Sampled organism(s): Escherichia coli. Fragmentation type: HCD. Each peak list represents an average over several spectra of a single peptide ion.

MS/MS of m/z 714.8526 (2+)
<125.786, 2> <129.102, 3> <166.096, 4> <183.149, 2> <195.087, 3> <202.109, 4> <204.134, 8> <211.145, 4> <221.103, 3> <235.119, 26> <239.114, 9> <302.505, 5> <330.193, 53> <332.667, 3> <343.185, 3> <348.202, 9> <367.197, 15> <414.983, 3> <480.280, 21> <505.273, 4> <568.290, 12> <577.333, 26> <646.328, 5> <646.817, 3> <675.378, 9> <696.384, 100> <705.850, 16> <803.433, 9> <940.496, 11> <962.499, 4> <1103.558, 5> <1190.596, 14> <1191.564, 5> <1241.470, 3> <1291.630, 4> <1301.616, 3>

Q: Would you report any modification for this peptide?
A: None to report.

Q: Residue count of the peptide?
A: 13 residues in total.

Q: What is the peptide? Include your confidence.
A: HTSYHQAVTATGR
Est. probability: 99%
Also possible: none

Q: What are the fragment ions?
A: y5 (505.273); y7 (675.378); y8 (803.433); y9 (940.496); y10 (1103.558); y11 (1190.596); y12 (1291.630); y12(2+) (646.328); b2 (239.114); b2-H2O (221.103); precursor-H2O(2+) (705.850)

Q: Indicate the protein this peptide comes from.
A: DNA polymerase I (polA, P00582), residues 656 to 668.

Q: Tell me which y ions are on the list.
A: y5, y7, y8, y9, y10, y11 and y12.